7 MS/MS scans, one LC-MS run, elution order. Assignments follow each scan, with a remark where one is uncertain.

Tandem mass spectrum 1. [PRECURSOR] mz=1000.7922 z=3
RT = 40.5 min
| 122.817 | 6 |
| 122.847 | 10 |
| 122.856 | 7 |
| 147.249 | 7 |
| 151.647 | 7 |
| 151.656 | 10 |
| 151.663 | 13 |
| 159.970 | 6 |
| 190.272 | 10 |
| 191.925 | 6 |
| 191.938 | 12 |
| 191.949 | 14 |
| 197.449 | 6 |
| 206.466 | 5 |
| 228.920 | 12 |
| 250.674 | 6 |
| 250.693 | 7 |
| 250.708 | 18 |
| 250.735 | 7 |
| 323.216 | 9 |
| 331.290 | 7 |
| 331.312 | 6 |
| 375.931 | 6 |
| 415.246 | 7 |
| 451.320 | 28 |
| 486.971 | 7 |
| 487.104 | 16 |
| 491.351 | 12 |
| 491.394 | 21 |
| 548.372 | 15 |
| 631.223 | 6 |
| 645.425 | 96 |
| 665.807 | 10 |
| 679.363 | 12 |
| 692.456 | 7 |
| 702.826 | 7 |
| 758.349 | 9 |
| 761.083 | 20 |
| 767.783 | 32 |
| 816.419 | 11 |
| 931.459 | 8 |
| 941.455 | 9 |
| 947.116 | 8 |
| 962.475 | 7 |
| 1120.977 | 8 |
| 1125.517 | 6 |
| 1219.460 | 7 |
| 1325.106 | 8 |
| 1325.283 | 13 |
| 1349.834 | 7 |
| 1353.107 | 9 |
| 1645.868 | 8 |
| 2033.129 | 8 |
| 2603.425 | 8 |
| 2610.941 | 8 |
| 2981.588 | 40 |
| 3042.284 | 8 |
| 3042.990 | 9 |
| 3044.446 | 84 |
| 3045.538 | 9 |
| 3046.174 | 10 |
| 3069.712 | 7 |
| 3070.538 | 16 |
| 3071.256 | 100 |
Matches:
#1 [TMTpro]-TGSEHNGPMDGQSGSETS[Phospho]PDPPK[TMTpro] (weak)
#2 [TMTpro]-TGSEHNGPMDGQSGS[Phospho]ETSPDPPK[TMTpro] (very weak)
#3 [TMTpro]-TGSEHNGPMDGQSGSET[Phospho]SPDPPK[TMTpro] (very weak)
#4 [TMTpro]-TGSEHNGPMDGQS[Phospho]GSETSPDPPK[TMTpro] (very weak)
Localization is not certain.
Protein match: Heat shock 70 kDa protein 4L (Hspa4l, P48722) | Protein positions: 802-824 | Protein's organism: Mus musculus
Fragment matches for the first candidate: [(323.216, "y3++"), (451.320, "y1"), (548.372, "y2"), (645.425, "y3"), (665.807, "b10++"), (679.363, "b4"), (758.349, "b12++"), (816.419, "b5"), (1120.977, "b19++")]

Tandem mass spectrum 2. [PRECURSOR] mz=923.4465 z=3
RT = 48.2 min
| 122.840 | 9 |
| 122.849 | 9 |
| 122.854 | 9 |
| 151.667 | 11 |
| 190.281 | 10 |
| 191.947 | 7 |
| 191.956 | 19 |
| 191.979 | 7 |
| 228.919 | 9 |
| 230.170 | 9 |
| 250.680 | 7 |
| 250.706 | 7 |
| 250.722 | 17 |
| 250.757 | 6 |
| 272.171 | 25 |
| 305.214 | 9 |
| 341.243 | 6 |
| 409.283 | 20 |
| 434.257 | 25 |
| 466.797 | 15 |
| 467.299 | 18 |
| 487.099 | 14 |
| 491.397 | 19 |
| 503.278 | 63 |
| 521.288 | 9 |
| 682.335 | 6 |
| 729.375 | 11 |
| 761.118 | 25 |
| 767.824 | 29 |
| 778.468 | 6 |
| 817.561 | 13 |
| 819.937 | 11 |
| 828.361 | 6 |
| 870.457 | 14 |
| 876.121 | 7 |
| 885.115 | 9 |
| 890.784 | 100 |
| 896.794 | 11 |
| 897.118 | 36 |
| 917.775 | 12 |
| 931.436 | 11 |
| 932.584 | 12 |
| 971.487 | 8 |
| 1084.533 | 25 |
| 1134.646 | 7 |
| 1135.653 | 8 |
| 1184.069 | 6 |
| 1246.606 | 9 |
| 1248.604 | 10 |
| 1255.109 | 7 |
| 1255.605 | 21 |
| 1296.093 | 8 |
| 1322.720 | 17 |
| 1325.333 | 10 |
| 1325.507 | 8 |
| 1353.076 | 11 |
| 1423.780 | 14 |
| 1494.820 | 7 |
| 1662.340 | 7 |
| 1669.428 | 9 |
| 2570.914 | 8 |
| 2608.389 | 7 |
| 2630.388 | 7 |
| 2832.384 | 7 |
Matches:
#1 [TMTpro]-ES[Phospho]PESDTGSATTSSDDIK[TMTpro]PR (very strong)
Matched intensity: 49% | Cleavages seen: 12 of 19
Fragment matches: [(272.171, "y2"), (305.214, "whole tag"), (409.283, "y4++"), (434.257, "b1"), (466.797, "y5++"), (467.299, "y5++ isotope"), (503.278, "b2-H3PO4"), (729.375, "b4-H3PO4"), (817.561, "y4"), (819.937, "y13++"), (870.457, "y14++"), (890.784, "p-H3PO4+++"), (917.775, "p-NH3+++"), (931.436, "b6-H3PO4"), (932.584, "y5"), (971.487, "y16++"), (1084.533, "y18++"), (1134.646, "y7"), (1135.653, "y7 isotope"), (1322.720, "y9"), (1423.780, "y10"), (1494.820, "y11")]

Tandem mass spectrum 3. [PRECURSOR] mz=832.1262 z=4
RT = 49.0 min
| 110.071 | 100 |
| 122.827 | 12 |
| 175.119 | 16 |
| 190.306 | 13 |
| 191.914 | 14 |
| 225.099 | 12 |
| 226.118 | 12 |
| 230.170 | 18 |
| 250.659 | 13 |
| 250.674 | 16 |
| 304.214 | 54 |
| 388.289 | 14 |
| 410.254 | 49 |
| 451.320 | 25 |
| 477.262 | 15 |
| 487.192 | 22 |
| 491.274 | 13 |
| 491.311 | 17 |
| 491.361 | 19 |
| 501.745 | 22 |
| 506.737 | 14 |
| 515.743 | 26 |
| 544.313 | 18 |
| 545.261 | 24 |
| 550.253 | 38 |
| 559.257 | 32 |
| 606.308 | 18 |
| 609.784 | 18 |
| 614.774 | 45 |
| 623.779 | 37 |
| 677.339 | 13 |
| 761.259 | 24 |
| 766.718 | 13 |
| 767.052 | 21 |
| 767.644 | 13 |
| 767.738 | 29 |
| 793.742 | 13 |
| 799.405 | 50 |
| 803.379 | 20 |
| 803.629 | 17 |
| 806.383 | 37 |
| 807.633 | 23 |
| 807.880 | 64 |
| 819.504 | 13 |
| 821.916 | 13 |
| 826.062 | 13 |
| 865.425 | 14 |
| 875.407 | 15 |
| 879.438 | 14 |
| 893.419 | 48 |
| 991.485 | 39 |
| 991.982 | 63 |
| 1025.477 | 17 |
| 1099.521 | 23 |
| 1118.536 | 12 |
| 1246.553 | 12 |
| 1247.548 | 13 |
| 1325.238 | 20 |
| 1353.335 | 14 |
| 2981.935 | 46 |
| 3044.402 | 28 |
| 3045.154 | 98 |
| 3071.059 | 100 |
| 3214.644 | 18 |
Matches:
#1 [TMTpro]-ENEESHSEPQDEFYDQAS[Phospho]PDK[TMTpro]R (strong)
Matched intensity: 47% | Cleavages seen: 9 of 21 | Protein match: Protocadherin 9 (Pcdh9, A0A0A6YY09) | Protein positions: 1039-1060 | Protein's organism: Mus musculus
Fragment matches: [(110.071, "immonium H"), (175.119, "y1"), (304.214, "y2++"), (410.254, "y4++"), (506.737, "b6-H2O++"), (515.743, "b6++"), (544.313, "y7-H3PO4++"), (550.253, "b7-H2O++"), (559.257, "b7++"), (614.774, "b8-H2O++"), (623.779, "b8++"), (677.339, "b3"), (806.383, "b4"), (807.633, "p-H3PO4++++"), (807.880, "p-H3PO4++++ isotope"), (819.504, "y4"), (865.425, "a5"), (875.407, "b5-H2O"), (893.419, "b5"), (991.485, "y14-H3PO4++"), (991.982, "y14-H3PO4++ isotope"), (1099.521, "y16-H3PO4++"), (1246.553, "b8"), (1247.548, "b8 isotope")]

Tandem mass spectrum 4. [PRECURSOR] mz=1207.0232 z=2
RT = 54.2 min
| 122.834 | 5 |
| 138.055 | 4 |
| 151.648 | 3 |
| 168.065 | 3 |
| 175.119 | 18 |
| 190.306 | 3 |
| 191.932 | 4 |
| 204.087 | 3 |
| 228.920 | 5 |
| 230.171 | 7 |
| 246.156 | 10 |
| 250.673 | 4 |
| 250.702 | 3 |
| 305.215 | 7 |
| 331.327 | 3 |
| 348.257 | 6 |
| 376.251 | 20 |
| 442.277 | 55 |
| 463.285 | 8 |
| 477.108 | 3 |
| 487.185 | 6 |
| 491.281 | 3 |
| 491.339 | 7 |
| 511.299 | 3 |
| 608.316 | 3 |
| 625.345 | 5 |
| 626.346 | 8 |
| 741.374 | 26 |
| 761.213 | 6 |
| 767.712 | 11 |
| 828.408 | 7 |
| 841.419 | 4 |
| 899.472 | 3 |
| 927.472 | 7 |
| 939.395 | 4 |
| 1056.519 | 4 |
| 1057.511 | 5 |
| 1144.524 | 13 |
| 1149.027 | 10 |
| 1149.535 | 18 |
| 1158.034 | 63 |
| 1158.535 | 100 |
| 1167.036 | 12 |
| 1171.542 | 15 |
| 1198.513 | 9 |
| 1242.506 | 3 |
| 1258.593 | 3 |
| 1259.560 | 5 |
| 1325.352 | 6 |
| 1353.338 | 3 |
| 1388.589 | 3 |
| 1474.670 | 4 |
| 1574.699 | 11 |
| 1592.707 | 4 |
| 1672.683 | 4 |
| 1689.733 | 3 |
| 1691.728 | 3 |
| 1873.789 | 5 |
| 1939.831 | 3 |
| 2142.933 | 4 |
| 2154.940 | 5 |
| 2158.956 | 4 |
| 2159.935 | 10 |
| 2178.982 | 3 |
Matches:
#1 [TMTpro]-ASYDSVEDSSESENS[Phospho]PVAR (very strong)
Matched intensity: 70% | Cleavages seen: 12 of 18 | Protein match: Protein piccolo (Pclo, Q9QYX7) | Protein positions: 1443-1461 | Protein's organism: Mus musculus
Fragment matches: [(175.119, "y1"), (246.156, "y2"), (305.215, "whole tag"), (348.257, "a1"), (376.251, "b1"), (442.277, "y4"), (463.285, "b2"), (511.299, "y5-H3PO4"), (625.345, "y6-H3PO4"), (626.346, "b3"), (741.374, "b4"), (828.408, "b5"), (841.419, "y8-H3PO4"), (927.472, "b6"), (939.395, "y8"), (1056.519, "b7"), (1144.524, "y11-H3PO4"), (1158.034, "p-H3PO4++"), (1158.535, "p-H3PO4++ isotope"), (1171.542, "b8"), (1198.513, "p-NH3++"), (1242.506, "y11"), (1259.560, "y12-H3PO4"), (1388.589, "y13-H3PO4"), (1574.699, "y15-H3PO4"), (1672.683, "y15"), (1689.733, "y16-H3PO4"), (1873.789, "b15-H3PO4"), (1939.831, "y18-H3PO4")]

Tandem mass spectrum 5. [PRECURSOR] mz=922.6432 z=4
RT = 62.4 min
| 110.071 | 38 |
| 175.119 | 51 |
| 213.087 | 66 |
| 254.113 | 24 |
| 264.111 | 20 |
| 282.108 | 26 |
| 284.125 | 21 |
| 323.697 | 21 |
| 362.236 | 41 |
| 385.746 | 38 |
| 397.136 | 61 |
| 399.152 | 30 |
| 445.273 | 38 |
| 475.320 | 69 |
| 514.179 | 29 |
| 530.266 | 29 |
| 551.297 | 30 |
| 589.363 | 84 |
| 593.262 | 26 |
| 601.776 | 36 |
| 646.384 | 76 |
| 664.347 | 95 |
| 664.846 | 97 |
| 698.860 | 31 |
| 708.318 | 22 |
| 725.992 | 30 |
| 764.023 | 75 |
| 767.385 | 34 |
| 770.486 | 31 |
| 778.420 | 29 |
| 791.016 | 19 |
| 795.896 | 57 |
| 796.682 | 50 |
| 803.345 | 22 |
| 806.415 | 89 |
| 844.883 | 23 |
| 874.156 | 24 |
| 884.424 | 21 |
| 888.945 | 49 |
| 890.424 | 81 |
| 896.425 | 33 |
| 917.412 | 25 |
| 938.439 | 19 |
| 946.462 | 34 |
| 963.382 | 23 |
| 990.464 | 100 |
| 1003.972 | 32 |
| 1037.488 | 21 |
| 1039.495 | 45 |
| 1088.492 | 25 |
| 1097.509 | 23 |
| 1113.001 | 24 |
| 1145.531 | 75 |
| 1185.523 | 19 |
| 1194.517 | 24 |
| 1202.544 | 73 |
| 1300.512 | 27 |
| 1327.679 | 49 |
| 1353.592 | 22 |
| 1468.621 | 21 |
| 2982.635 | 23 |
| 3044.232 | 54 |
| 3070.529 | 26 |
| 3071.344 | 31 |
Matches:
#1 [TMTpro]-GLNGC[Carbamidomethyl]DS[Phospho]PDPDADDSVGHS[Phospho]PESEDK[TMTpro]YR (very strong)
Matched intensity: 65% | Cleavages seen: 12 of 26 | Protein match: Myocyte-specific enhancer factor 2C (Mef2c, Q8CFN5) | Protein positions: 92-118 | Protein's organism: Mus musculus
Fragment matches: [(110.071, "immonium H"), (175.119, "y1"), (213.087, "internal PD"), (284.125, "internal PDA"), (362.236, "b1"), (385.746, "y3++"), (399.152, "internal DPDA"), (475.320, "b2"), (514.179, "internal PDADD"), (551.297, "y6++"), (589.363, "b3"), (646.384, "b4"), (664.347, "y8++"), (664.846, "y8++ isotope"), (698.860, "y9-H3PO4++"), (725.992, "y16+++"), (767.385, "y10-H3PO4++"), (770.486, "y3"), (778.420, "a5"), (795.896, "y11-H3PO4++"), (796.682, "y18+++"), (806.415, "b5"), (844.883, "y11++"), (888.945, "y13-H3PO4++"), (946.462, "y14-H3PO4++"), (990.464, "b7-H3PO4"), (1003.972, "y15-H3PO4++"), (1039.495, "y16-H3PO4++"), (1145.531, "y18-H3PO4++"), (1185.523, "y18-H2O++"), (1194.517, "y18++"), (1202.544, "b9-H3PO4"), (1300.512, "b9"), (1327.679, "y8")]

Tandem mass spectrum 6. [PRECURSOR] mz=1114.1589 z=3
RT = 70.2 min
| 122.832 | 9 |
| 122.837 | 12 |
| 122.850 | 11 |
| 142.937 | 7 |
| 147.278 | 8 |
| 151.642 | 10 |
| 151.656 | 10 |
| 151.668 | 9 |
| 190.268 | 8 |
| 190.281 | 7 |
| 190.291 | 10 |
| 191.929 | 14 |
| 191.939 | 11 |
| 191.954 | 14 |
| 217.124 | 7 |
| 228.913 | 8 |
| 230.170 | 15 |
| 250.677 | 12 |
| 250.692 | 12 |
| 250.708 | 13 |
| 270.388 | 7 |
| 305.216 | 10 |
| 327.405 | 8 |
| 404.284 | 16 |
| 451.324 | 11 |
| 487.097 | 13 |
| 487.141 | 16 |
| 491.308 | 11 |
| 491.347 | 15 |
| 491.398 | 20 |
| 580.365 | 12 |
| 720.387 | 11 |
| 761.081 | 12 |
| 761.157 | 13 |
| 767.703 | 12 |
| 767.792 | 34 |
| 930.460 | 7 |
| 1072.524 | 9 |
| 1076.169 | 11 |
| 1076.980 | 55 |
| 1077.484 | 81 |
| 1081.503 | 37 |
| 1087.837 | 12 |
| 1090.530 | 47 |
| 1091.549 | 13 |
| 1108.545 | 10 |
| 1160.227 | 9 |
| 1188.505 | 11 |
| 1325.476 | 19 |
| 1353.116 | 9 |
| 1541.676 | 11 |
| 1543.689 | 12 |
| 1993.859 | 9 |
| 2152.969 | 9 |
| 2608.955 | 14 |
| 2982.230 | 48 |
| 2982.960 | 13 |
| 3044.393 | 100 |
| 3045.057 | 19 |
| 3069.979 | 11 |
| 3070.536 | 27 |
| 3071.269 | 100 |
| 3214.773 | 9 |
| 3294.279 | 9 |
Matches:
#1 [TMTpro]-VGGSDAEDDDEYNRPLDPNS[Phospho]DDEK[TMTpro] (weak)
Fragment matches: [(305.216, "whole tag"), (404.284, "b1"), (451.324, "y1"), (580.365, "y2"), (720.387, "b5"), (1076.980, "b17++"), (1077.484, "b17++ isotope"), (1081.503, "p-H3PO4+++"), (1090.530, "y7-H3PO4"), (1188.505, "y7"), (2152.969, "b17")]

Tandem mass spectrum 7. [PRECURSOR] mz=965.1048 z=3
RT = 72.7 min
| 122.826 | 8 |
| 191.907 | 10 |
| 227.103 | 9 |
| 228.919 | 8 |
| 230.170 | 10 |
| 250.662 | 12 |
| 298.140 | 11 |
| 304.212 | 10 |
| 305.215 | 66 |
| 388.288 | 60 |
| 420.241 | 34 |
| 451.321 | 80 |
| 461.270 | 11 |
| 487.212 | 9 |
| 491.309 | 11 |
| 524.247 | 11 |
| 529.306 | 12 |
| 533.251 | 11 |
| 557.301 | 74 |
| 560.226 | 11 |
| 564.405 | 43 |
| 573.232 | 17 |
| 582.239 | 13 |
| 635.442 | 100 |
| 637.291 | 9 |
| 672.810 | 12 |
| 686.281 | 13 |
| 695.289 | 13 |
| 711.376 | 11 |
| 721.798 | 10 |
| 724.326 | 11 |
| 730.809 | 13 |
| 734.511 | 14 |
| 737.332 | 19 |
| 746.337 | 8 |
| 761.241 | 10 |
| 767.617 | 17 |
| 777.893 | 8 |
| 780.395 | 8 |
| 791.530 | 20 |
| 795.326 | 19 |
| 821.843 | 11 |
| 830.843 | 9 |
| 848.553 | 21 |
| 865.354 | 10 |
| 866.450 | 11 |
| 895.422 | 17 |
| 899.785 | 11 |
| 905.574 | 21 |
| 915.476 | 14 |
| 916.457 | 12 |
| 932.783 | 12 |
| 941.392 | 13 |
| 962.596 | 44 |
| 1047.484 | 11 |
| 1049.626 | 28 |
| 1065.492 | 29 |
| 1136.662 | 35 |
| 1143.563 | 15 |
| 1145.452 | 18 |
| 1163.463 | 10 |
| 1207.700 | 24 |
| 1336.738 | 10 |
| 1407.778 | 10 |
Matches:
#1 [TMTpro]-NHPGSDT[Phospho]S[Phospho]PEAEASSGGGGVALK[TMTpro] (strong)
Matched intensity: 44% | Cleavages seen: 13 of 22 | Protein match: Large neutral amino acids transporter small subunit 2 (Slc7a8, Q9QXW9) | Protein positions: 14-36 | Protein's organism: Mus musculus
Fragment matches: [(298.140, "internal PEA"), (305.215, "whole tag"), (451.321, "y1"), (564.405, "y2"), (635.442, "y3"), (734.511, "y4"), (780.395, "b5-NH3"), (791.530, "y5"), (848.553, "y6"), (895.422, "b6-NH3"), (905.574, "y7"), (962.596, "y8"), (1049.626, "y9"), (1136.662, "y10"), (1207.700, "y11"), (1336.738, "y12"), (1407.778, "y13")]

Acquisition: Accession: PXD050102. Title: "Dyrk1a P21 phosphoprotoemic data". This sample is of Mus musculus origin. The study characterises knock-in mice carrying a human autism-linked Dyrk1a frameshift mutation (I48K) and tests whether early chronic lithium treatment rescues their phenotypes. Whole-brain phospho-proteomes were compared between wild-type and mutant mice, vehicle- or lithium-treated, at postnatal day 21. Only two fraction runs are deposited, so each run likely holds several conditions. Experimental condition: material: whole brain; time: postnatal day 21; extract: phosphopeptide immunoaffinity enrichment. Proteolytic enzyme: trypsin. Acquired on Orbitrap Fusion with HCD.